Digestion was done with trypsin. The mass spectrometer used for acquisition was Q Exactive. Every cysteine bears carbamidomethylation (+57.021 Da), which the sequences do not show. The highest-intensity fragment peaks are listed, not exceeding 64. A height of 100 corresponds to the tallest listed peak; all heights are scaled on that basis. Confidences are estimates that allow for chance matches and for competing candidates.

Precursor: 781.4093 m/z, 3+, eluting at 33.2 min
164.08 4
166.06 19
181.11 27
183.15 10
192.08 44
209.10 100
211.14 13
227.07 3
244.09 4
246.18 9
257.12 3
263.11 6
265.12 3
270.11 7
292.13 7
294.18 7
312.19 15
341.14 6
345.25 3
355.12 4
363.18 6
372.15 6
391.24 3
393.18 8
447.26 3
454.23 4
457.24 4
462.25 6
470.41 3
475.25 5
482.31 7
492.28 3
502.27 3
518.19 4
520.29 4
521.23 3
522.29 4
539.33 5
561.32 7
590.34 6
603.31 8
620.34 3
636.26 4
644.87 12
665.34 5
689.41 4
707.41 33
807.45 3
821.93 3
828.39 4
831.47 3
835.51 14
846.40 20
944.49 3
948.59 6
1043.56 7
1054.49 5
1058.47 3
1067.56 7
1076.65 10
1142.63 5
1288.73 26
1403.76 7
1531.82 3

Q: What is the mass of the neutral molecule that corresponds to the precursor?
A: (m/z − 1.00728) × 3 = 2341.206 Da.

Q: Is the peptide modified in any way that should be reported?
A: No, none.

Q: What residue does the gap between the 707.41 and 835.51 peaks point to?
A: The step is 128.10; lysine (K) has residue mass 128.09 and matches it.

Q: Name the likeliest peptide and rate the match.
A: AHPLTYQQDPDGAIKPQHVVK
Estimated confidence: 99%
Also possible: nothing close

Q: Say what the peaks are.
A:
* 246.18 = y2
* 345.25 = y3
* 482.31 = y4
* 707.41 = y6
* 835.51 = y7
* 948.59 = y8
* 1076.65 = y10
* 1288.73 = y12
* 644.87 = y12 2+
* 1403.76 = y13
* 1531.82 = y14
* 1067.56 = y19 2+
* 209.10 = b2
* 520.29 = b5
* 1054.49 = b9
* 821.93 = y15-NH3 2+
* 502.27 = b5-H2O
* 665.34 = b6-H2O
* 181.11 = a2
* 183.15 = internal-PL-CO
* 211.14 = internal-PL
* 244.09 = internal-QD
* 257.12 = internal-QQ
* 265.12 = internal-TY
* 270.11 = internal-PDG
* 292.13 = internal-YQ
* 294.18 = internal-PLT-H2O
* 312.19 = internal-PLT
* 341.14 = internal-QDP
* 363.18 = internal-PQH
* 372.15 = internal-QQD
* 454.23 = internal-PDGAI
* 475.25 = internal-PLTY
* 521.23 = internal-TYQQ
* 561.32 = internal-PQHVV
* 603.31 = internal-PLTYQ

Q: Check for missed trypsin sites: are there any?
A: It has none.

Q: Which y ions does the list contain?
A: y2, y3, y4, y6, y7, y8, y10, y12, y13, y14 and y19.

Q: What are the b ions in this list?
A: b2, b5 and b9.